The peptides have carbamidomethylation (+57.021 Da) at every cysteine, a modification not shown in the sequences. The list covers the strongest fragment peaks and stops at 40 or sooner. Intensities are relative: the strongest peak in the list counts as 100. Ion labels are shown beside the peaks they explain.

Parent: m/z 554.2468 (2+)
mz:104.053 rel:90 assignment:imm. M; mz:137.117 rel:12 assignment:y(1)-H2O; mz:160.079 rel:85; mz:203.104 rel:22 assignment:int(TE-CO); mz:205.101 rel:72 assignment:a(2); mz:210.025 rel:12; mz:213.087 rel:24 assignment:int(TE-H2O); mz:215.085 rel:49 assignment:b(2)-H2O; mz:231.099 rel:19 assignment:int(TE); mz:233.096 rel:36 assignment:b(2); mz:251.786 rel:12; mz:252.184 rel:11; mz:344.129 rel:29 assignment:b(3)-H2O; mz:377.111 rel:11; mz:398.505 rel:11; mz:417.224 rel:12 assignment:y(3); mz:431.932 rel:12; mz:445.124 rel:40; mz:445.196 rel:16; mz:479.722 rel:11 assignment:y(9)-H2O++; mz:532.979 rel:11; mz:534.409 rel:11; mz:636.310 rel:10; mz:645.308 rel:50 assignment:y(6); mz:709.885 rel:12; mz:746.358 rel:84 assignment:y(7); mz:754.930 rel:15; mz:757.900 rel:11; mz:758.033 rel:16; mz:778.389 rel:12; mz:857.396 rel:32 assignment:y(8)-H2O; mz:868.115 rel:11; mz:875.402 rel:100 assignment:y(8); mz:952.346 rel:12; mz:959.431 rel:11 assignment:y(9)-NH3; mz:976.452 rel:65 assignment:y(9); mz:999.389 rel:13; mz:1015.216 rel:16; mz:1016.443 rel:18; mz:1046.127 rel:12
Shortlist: {"MTETGGNFDK[+8.0142]": "99%"}
Mods: a heavy SILAC label on K10
Precursor mass error: -0.3 ppm
Explained intensity: 65%
Bonds covered: 5 of 9
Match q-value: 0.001
From protein: 3-hydroxydecanoyl-[acyl-carrier-protein] dehydratase (fabA, P0A6Q4)
Neutral mass: 1106.479 Da

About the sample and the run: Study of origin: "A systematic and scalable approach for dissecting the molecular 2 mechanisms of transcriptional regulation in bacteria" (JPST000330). The sample was prepared from Escherichia coli. Peptides were generated by digestion with trypsin. Instrument: LTQ Orbitrap Elite (fragmentation by HCD).